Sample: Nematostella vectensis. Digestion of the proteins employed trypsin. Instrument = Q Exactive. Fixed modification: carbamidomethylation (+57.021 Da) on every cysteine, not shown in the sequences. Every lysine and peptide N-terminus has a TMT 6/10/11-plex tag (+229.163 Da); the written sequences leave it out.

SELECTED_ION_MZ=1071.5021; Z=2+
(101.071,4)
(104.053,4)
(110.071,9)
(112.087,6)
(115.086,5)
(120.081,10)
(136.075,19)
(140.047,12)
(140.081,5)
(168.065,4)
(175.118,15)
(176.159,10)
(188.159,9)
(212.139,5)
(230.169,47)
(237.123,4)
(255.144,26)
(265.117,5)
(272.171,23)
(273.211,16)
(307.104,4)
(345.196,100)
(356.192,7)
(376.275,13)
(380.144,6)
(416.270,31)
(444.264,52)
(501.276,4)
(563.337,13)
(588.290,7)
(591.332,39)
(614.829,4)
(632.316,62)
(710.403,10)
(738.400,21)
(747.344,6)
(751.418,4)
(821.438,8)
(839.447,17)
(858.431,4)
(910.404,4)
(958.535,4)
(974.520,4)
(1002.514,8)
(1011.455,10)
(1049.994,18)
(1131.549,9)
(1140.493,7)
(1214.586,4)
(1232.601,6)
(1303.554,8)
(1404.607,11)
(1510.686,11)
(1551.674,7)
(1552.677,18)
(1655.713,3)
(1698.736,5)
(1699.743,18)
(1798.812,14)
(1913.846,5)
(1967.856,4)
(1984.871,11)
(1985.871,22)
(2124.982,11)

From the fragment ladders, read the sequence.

The precursor is at m/z 1071.5021, its charge is 2+, and its neutral mass is 2140.990 Da.

y series, C-terminal end first, starting from the mass of water plus a proton (19.018):
y1 175.118: +156.100 = R
y2 272.171: +97.053 = P
y4 501.276: +229.105 = possibly Q + T
y5 632.316: +131.040 = M
y6 747.344: +115.028 = D
y7 910.404: +163.060 = Y
y8 1011.455: +101.051 = T
y9 1140.493: +129.038 = E
y10 1303.554: +163.061 = Y
y11 1404.607: +101.053 = T
y12 1551.674: +147.067 = F
y13 1698.736: +147.062 = F
What remains between the final y ion and the whole peptide (MH+)? 443.26 = possibly D + V, after taking off the terminal +229.16

b series, N-terminal end first, starting from the mass of a proton (1.007):
b1 345.196: +344.189 = D with the terminal +229.16
b2 444.264: +99.068 = V
b3 591.332: +147.068 = F
b4 738.400: +147.068 = F
b5 839.447: +101.047 = T
b6 1002.514: +163.067 = Y
b7 1131.549: +129.035 = E
b8 1232.601: +101.052 = T
b10 1510.686: +278.085 = possibly D + Y, or M + M(+15.99)

Sequence with mass gaps: DVFFTYETYDM[229.105]PR.

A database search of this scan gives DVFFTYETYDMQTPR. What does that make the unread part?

QT weighs 229.106, for the gap of 229.105.
The whole peptide comes to 2140.998 Da, against 2140.990 measured.

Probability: 99%
Fragment matches: 345.20 [b1], 632.32 [y5], 444.26 [b2], 230.17 [cleaved tag], 591.33 [b3], 416.27 [a2], 255.14 [y2-NH3], 272.17 [y2], 738.40 [b4], 136.08 [Imm-Y], 839.45 [b5], 175.12 [y1], 563.34 [a3], 1510.69 [b10], 1404.61 [y11], 120.08 [Imm-F], 1011.46 [y8], 710.40 [a4], 1131.55 [b7], 821.44 [b5-H2O], 1002.51 [b6], 1303.55 [y10], 356.19 [y3-NH3], 1551.67 [y12], 1140.49 [y9], 112.09 [Imm-R-NH3], 747.34 [y6], 380.14 [int. TYD], 1232.60 [b8], 1698.74 [y13], 265.12 [int. TY], 910.40 [y7], 237.12 [int. TY-CO], 104.05 [Imm-M], 501.28 [y4], 101.07 [Imm-Q], 974.52 [a6], 1214.59 [b8-H2O]